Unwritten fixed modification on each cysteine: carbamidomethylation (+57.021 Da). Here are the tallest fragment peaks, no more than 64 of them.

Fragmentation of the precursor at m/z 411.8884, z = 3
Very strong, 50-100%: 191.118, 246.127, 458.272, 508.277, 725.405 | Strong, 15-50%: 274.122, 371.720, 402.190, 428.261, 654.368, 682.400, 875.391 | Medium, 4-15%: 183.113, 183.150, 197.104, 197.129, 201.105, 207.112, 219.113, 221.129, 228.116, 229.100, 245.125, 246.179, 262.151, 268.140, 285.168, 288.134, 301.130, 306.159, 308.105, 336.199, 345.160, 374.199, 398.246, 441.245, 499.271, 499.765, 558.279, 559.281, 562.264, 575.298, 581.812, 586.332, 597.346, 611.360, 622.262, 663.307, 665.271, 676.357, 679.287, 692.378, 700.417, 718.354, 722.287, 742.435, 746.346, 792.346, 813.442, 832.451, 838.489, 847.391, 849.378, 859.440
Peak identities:
y2 262.151
y4 458.272
y6++ 336.199
y7 742.435
y7++ 371.720
y8++ 428.261
y9++ 508.277
y10++ 581.812
b2 219.113
y2-NH3 245.125
y4-NH3 441.245
y4-NH3++ 221.129
y5-NH3 597.346
y6-NH3 654.368
y7-NH3 725.405
y8-NH3 838.489
y9-H2O++ 499.271
y9-NH3++ 499.765
a2 191.118
internal PV 197.129
internal CI-CO 246.127
internal CI 274.122
internal AGR 285.168
internal FC 308.105
internal CIA 345.160
Plausible peptides: {"AFCIAGRPVSR": "near certain"}
Formula: C53H88N18O14S
Source protein: Leucine-rich domain-containing protein (LMXM_20_0300, E9AUH1)
Precursor neutral mass: 1232.643 Da
Order taken from the database: G6-R7, P8-V9, S10-R11

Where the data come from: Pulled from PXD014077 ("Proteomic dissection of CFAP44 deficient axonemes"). Species: Leishmania mexicana MHOM/GT/2001/U1103. The sample: strain: MHOM/GT/2001/U1103 Cas9 T7; material: flagellar skeletons (axonemes) of promastigotes; genotype: parental (Cas9 T7); extract: detergent- and salt-insoluble flagellar skeleton fraction. The proteins underwent trypsin digestion. Fragment spectra were generated by HCD and measured on Q Exactive.